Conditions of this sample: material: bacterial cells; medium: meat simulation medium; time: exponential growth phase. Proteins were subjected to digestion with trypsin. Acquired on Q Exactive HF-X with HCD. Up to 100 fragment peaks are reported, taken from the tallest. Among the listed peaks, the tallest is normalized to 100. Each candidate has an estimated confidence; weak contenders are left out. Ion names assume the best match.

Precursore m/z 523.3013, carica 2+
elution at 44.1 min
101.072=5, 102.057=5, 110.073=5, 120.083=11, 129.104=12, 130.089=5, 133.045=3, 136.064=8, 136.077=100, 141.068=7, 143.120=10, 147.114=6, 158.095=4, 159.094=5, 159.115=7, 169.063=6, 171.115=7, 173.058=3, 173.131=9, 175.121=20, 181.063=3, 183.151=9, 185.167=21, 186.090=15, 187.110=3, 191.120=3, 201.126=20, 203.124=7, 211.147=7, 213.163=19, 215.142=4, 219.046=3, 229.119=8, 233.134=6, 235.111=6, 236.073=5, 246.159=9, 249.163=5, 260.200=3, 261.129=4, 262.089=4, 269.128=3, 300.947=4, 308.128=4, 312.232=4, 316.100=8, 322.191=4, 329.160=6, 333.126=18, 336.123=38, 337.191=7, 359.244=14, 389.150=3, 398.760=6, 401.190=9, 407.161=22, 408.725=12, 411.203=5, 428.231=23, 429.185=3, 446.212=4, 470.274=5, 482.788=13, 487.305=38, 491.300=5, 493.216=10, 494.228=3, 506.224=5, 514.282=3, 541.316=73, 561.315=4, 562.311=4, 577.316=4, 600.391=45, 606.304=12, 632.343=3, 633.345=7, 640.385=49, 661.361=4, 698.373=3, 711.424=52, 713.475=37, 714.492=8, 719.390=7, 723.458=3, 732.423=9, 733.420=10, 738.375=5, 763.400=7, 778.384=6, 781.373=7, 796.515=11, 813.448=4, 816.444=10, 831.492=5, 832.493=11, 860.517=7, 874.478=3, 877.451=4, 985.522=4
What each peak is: 101.072 Q immonium; 158.095 a2; 169.063 b2-NH3; 175.121 y1; 186.090 b2; 246.159 y2; 269.128 b3-CH4SO; 316.100 b3-NH3; 333.126 b3; 359.244 y3; 429.185 b4-NH3; 446.212 b4; 470.274 y4-NH3; 487.305 y4; 491.300 prec-CH4SO++; 600.391 y5; 713.475 y6; 796.515 y7-CH4SO; 860.517 y7
Leading candidate: ANM[+15.9949]LIQLAR
Probability: 0.99
Elemental formula: C44H80N14O13S
Calculated monoisotopic mass: 1044.5750 Da
Error: +12.5 ppm
Neutral mass: 1044.588 Da